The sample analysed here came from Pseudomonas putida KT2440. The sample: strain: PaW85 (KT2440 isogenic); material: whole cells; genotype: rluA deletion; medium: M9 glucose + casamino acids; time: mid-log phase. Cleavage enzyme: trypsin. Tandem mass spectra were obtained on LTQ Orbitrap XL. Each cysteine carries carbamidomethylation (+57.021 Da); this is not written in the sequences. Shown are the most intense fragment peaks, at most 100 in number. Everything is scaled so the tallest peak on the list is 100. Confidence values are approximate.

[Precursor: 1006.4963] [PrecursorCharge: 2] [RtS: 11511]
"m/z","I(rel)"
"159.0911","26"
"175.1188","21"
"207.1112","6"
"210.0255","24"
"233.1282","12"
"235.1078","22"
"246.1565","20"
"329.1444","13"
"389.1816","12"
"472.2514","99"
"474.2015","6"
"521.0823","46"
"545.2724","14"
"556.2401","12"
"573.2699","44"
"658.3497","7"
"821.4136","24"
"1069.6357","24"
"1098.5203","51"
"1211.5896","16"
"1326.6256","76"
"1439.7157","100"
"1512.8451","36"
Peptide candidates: {"MLDNVIDINYYSVPQ[Deamidated]AR": "98%"}
Mods: deamidation on Q15
Chemical formula: C89H138N22O29S
Share of listed intensity explained: 68%
Bond coverage: 9 of 16
Organism: Pseudomonas putida
Neutral mass: 2010.978 Da
Fragment annotation:
175.1188 y1
246.1565 y2
329.1444 internal-DNV
472.2514 y4
474.2015 b4
545.2724 a5
556.2401 b5-NH3
573.2699 b5
658.3497 y6
821.4136 y7
1098.5203 y9
1326.6256 y11
1439.7157 y12